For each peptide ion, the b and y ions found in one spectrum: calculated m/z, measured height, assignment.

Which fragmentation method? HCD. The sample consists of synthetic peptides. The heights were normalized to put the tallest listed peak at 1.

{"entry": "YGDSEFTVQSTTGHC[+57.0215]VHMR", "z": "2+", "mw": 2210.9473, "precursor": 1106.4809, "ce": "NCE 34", "ions": [[1660.768, 0.12, "y14"], [1513.700, 0.49, "y13"], [1412.652, 0.48, "y12"], [1313.584, 1.00, "y11"], [1185.525, 0.91, "y10"], [1098.493, 0.46, "y9"], [997.445, 0.31, "y8"], [896.398, 0.34, "y7"], [839.376, 0.19, "y6"], [830.888, 0.12, "y14 2+"], [702.317, 0.21, "y5"], [593.266, 0.07, "y10 2+"], [552.194, 0.12, "b5"], [542.287, 0.15, "y4"], [443.218, 0.37, "y3"], [336.119, 0.19, "b3"], [306.159, 0.14, "y2"], [175.119, 0.34, "y1"]]}

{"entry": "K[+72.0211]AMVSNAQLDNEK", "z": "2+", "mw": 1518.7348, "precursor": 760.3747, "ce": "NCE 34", "ions": [[1319.626, 0.12, "y12"], [1248.589, 0.38, "y11"], [1117.548, 0.33, "y10"], [1018.480, 0.71, "y9"], [931.448, 0.14, "y8"], [817.405, 0.14, "y7"], [746.368, 0.12, "y6"], [618.309, 0.25, "y5"], [505.225, 0.23, "y4"], [502.269, 0.06, "b4"], [403.201, 1.00, "b3"], [390.198, 0.19, "y3"], [276.155, 0.05, "y2"], [272.160, 0.79, "b2"], [147.113, 0.08, "y1"]]}

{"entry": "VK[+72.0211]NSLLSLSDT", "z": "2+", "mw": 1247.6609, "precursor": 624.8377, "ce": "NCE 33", "ions": [[814.467, 0.36, "b7"], [727.435, 0.39, "b6"], [635.325, 0.05, "y6"], [614.351, 1.00, "b5"], [522.241, 0.07, "y5"], [507.795, 0.06, "b9 2+"], [501.267, 0.60, "b4"], [464.279, 0.05, "b8 2+"], [435.209, 0.13, "y4"], [414.235, 0.69, "b3"], [407.737, 0.29, "b7 2+"], [364.221, 0.10, "b6 2+"], [322.124, 0.51, "y3"], [307.679, 0.11, "b5 2+"], [300.192, 0.95, "b2"], [235.092, 0.99, "y2"], [120.066, 0.84, "y1"]]}